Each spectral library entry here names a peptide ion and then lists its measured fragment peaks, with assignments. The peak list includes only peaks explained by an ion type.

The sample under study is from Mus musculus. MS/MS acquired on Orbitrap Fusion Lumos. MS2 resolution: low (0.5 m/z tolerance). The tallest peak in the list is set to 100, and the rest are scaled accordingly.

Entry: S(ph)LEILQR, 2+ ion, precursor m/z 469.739
175.2	47	y1
183.1	41	b2-98
253.1	23	a2
286.2	16	y2-17
303.1	18	y2
312.2	77	b3-98
410.2	10	b3
416.2	46	y3
425.3	11	b4-98
529.4	100	y4
530.4	20	y4 iso1
640.4	19	y5-18
658.4	61	y5
659.4	23	y5 iso1
Probability correct: 0.90